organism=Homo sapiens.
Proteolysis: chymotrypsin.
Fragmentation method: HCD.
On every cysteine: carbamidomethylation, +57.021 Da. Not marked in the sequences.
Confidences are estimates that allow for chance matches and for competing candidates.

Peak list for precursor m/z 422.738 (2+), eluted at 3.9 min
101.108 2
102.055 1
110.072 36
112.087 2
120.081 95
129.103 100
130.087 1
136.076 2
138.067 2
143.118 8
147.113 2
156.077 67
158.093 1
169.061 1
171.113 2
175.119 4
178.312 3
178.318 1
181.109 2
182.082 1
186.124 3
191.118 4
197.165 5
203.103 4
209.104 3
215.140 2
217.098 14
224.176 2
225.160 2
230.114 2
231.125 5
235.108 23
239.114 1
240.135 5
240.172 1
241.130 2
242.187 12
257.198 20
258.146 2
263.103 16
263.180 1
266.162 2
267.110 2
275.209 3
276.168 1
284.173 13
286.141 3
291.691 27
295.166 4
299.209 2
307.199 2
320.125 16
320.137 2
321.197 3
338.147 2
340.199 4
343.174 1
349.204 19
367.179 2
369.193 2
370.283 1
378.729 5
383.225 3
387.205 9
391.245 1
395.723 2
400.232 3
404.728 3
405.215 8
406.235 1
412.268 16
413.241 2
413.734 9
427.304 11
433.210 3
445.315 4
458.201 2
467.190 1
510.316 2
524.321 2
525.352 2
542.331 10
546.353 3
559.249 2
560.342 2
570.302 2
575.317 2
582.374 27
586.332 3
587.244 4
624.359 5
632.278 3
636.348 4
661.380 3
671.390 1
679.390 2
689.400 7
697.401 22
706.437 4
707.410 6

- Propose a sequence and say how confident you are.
  FDGIKKH [99%]

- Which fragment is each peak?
  156.077 y1, 284.173 y2, 412.268 y3, 525.352 y4, 263.180 y4++, 582.374 y5, 291.691 y5++, 697.401 y6, 349.204 y6++, 263.103 b2, 320.125 b3, 433.210 b4, 689.400 b6, 138.067 y1-H2O, 266.162 y2-H2O, 679.390 y6-H2O, 340.199 y6-H2O++, 671.390 b6-H2O, 235.108 a2, 405.215 a4, 413.734 parent-H2O++, 143.118 int(GI-CO), 171.113 int(GI), 242.187 int(IK), 257.198 int(KK), 286.141 int(DGI), 299.209 int(GIK), 370.283 int(IKK), 427.304 int(GIKK), 101.108 imm. K, 110.072 imm. H, 120.081 imm. F

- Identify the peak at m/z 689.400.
  For m/z 689.400, the assignment is b6: the first 6 residues (FDGIKK), charge 1+.

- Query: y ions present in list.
  y1, y2, y3, y4, y5 and y6.